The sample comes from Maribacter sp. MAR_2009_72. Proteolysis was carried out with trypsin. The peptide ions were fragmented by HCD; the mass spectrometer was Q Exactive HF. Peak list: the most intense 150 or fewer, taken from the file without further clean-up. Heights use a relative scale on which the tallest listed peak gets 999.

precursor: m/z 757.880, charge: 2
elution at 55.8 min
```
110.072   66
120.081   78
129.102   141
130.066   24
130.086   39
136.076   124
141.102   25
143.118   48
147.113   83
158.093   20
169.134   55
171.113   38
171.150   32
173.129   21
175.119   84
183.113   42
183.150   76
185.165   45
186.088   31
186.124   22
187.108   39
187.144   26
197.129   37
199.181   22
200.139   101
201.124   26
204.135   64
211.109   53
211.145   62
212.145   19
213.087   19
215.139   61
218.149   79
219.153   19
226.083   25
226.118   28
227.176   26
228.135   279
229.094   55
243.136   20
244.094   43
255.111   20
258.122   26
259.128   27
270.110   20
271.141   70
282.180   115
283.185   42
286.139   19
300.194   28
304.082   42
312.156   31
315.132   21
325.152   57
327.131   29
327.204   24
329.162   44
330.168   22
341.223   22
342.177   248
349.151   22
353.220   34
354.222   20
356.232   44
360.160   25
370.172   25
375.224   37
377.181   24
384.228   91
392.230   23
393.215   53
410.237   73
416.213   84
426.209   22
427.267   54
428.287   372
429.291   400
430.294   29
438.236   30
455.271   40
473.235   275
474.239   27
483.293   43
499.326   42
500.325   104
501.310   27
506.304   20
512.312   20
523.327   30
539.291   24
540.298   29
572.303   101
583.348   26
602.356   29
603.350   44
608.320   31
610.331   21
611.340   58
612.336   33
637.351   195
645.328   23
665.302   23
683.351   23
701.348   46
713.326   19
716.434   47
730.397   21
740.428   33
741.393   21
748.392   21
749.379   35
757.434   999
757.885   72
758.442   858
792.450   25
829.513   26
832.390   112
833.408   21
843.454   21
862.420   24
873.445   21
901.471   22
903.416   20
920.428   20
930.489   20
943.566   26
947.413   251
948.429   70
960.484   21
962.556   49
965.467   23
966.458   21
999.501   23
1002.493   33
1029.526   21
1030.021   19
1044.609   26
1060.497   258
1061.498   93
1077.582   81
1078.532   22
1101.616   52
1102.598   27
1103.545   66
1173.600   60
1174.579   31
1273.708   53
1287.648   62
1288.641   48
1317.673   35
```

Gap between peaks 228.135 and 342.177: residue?
Observed difference: 114.042. Matching residue: asparagine (N). Residue mass: 114.043.

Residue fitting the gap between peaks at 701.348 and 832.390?
The step is 131.042; methionine (M) has residue mass 131.040 and matches it.

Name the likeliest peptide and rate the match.
LNNLIDMEVGPN(+0.98)GK
Estimated confidence: 98%

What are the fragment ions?
129.102 → y1-H2O+
130.086 → y1-NH3+
147.113 → y1+
186.124 → y2-H2O+
187.108 → y2-NH3+
200.139 → a2+
204.135 → y2+
211.109 → b2-NH3+
228.135 → b2+
270.110 → internal-GPN(+0.98)
286.139 → internal-EVG
325.152 → b3-NH3+
327.131 → internal-GPN(+0.98)G
342.177 → b3+
360.160 → internal-IDM
416.213 → y4+
438.236 → b4-NH3+
473.235 → y5+
474.239 → y5+ iso1
572.303 → y6+
701.348 → y7+
757.885 → precursor++
832.390 → y8+
947.413 → y9+
1060.497 → y10+
1061.498 → y10+ iso1

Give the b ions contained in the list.
b2 and b3.

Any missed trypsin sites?
There are none.